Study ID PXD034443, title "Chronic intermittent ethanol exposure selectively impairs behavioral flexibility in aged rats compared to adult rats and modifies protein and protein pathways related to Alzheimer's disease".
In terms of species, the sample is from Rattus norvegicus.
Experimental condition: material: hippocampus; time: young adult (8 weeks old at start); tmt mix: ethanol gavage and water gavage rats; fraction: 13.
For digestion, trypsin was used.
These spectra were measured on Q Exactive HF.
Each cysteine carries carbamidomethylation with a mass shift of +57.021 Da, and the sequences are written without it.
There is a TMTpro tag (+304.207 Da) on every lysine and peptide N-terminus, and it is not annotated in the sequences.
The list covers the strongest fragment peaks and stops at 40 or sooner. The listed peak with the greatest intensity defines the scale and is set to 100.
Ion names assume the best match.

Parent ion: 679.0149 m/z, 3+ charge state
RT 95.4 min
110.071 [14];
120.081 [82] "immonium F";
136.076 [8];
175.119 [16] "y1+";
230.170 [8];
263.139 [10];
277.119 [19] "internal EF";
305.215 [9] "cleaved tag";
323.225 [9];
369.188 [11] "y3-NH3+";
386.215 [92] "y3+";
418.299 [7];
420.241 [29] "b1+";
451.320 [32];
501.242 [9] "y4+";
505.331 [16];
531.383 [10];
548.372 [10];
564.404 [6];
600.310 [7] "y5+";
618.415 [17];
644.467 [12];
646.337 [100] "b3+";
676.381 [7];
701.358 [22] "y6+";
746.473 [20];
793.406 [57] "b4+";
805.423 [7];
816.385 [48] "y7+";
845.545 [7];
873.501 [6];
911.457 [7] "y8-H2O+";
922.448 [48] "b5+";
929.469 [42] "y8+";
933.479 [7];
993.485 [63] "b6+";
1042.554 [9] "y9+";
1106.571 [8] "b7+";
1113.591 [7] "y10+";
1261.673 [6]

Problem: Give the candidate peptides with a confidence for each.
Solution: DPEFEAILDTVDPNR
Confidence: 99%

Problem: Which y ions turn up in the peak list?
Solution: y1, y3, y4, y5, y6, y7, y8, y9 and y10.

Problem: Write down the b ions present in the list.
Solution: b1, b3, b4, b5, b6 and b7.

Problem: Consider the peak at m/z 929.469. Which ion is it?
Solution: m/z 929.469 is assigned as y8+, that is, the last 8 residues (LDTVDPNR), charge 1+.

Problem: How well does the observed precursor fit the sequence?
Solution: By calculation the m/z is 679.0150, which means an error of -0.1 ppm.